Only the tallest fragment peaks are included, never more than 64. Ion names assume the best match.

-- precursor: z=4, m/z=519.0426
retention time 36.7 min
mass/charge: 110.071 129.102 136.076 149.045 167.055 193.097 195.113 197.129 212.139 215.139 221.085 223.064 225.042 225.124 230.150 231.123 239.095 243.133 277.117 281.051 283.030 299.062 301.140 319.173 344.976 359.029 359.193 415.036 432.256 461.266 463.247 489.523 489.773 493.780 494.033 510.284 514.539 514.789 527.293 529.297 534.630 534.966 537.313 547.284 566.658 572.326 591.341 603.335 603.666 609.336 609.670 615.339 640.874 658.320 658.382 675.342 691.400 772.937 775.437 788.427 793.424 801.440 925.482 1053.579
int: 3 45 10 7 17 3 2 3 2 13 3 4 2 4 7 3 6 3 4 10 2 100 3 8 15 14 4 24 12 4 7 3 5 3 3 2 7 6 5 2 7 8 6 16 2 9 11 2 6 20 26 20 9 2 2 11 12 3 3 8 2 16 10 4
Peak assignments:
  319.17 y3 +SGR
  432.26 y4 +L
  547.28 y5 +D
  675.34 y6 +Q
  788.43 y7 +L
  925.48 y8 +H
  463.25 y8++
  1053.58 y9 +K
  527.29 y9++
  591.34 y10++ +K
  640.87 y11++ +V
  691.40 y12++ +T
  461.27 y12+++
  772.94 y13++ +Y
  801.44 y14++ +G
  534.63 y14+++
  572.33 y15+++ +L
  615.34 y16+++ +E
  493.78 y17++++ +K
  230.15 b2 +TK
  359.19 b3 +E
  529.30 b5 +LG
  658.32 y6-NH3
  212.14 b2-H2O
  514.54 precursor-H2O++++
  514.79 precursor-NH3++++
  110.07 immonium H
  136.08 immonium Y
  494.03 y17++++ iso1
  534.97 y14+++ iso1
Putative peptide: TKELGYTVKKHLQDLSGR
Est. probability: 0.99
PTMs: none | Chemical formula: C91H153N27O28 | Matched intensity: 39% | Protein's organism: Homo sapiens | Neutral mass: 2072.141 Da

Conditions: This sample is of Homo sapiens origin. The enzyme used for digestion was trypsin. These are HCD spectra.